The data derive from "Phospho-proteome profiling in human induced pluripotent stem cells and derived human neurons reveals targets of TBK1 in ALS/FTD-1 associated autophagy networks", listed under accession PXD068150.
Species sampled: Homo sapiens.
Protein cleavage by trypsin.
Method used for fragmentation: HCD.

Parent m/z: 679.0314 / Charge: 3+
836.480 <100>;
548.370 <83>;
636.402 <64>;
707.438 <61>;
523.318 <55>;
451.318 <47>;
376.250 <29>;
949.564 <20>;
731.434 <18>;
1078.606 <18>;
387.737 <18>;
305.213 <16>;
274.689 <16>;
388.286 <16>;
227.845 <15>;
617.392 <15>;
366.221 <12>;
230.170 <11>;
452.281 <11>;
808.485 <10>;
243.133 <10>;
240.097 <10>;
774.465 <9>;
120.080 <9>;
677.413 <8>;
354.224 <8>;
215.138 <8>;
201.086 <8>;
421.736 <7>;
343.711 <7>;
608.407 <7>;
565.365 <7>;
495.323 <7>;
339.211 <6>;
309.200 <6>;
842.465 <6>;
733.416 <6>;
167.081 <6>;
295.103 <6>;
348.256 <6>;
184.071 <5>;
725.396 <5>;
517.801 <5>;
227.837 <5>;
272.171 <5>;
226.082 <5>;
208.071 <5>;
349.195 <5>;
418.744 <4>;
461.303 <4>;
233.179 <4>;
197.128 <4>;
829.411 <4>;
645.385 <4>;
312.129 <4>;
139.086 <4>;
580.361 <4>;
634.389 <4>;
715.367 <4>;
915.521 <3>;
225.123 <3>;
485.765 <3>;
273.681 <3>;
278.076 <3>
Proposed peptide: [TMTpro]-AFLAELEQNS[Phospho]PK[TMTpro]
Est. probability: 99%
Alternative assignments: n/a
Elemental formula: C76[13C]14H146N17[15N]4O29P
Monoisotopic mass: 2034.0684 Da
Precursor error: +1.9 ppm
Bond coverage: 11 of 11
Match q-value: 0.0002
Neutral mass: 2034.072 Da
Stretches of unproven order: none
Labelled peaks:
m/z 120.080: F immonium
m/z 201.086: internal-AE
m/z 215.138: internal-EL-CO
m/z 225.123: internal-EL-H2O
m/z 243.133: internal-EL
m/z 274.689: y2++
m/z 305.213: tag ion
m/z 309.200: y3-H3PO4++
m/z 348.256: a1
m/z 366.221: y4-H3PO4++
m/z 376.250: b1
m/z 451.318: y1
m/z 495.323: a2
m/z 523.318: b2
m/z 548.370: y2
m/z 608.407: a3
m/z 617.392: y3-H3PO4
m/z 636.402: b3
m/z 707.438: b4
m/z 715.367: y3
m/z 731.434: y4-H3PO4
m/z 808.485: a5
m/z 829.411: y4
m/z 836.480: b5
m/z 949.564: b6
m/z 1078.606: b7